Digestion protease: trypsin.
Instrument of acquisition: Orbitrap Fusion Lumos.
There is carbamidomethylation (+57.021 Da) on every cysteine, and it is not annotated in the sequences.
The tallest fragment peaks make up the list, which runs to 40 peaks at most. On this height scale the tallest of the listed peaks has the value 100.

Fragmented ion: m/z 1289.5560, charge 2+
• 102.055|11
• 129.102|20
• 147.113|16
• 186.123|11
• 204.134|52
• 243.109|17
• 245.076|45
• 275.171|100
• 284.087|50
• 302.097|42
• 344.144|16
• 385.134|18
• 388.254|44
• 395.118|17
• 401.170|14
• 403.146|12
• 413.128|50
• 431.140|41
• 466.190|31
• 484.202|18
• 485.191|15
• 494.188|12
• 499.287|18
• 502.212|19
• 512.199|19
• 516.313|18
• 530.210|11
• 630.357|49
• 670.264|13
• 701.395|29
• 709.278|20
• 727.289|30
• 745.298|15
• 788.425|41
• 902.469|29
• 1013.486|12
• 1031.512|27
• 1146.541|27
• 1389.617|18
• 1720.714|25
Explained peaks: y1 +K at 147.11 | y2 +G at 204.13 | y3 +A at 275.17 | y4 +I at 388.25 | y5 +Q at 516.31 | y6 +N at 630.36 | y7 +A at 701.40 | y8 +S at 788.43 | y9 +N at 902.47 | y10 +E at 1031.51 | y11 +D at 1146.54 | y13 +NE at 1389.62 | y16 +TDD at 1720.71 | b3 +EGD at 302.10 | b4 +E at 431.14 | b5 +V at 530.21 | b8 +GTG at 745.30 | y1-H2O at 129.10 | y2-H2O at 186.12 | y5-NH3 at 499.29 | b3-H2O at 284.09 | b4-H2O at 413.13 | b5-H2O at 512.20 | b7-H2O at 670.26 | b8-H2O at 727.29 | a1 at 102.06 | a4 at 403.15 | a5 at 502.21 | internal-NQ at 243.11 | internal-DE at 245.08 | internal-DEV at 344.14
Match: EGDEVGTGITDDNEDENSANQIAGK
Assignment confidence: 0.99
PTMs: none
Elemental formula: C101H160N30O49
Precursor error: +0.9 ppm
Bond coverage: 17 of 24
Precursor neutral mass: 2577.097 Da
Residues the ladder does not order: E1-D3, G6-G8, T10-D12, N13-E14